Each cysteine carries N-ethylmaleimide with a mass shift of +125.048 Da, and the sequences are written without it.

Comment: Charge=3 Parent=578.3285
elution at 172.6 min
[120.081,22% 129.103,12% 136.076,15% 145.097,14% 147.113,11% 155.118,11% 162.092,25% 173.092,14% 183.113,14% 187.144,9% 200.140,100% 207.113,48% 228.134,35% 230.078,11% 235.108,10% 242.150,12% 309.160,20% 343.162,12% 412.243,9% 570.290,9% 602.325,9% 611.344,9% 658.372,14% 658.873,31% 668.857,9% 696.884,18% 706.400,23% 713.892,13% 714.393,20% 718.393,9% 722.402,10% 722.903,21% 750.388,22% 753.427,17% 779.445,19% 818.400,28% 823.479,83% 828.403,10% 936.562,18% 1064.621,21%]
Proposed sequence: NIIDNVQLPHTLLSR - 90%
Modifications: none
Theoretical neutral mass: 1731.9632 Da
Precursor mass error: +0.3 ppm
Cleavages seen: 6 of 14
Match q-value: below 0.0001
Measured neutral mass: 1731.964 Da
Peak annotations:
y7+: 823.48
y7++: 412.24
y8+ +L: 936.56
y9+ +Q: 1064.62
y12++ +DNV: 696.88
y13++ +I: 753.43
b2+ +NI: 228.13
b5+ +IDN: 570.29
a2+: 200.14
internal IDN: 343.16

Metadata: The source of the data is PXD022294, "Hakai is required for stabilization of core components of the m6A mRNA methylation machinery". Source species: Drosophila melanogaster. Sample conditions: strain: S2R+; material: cells; genotype: control knockdown (lacZ dsRNA). The protease used was trypsin. Recorded with HCD fragmentation (instrument: Q Exactive Plus).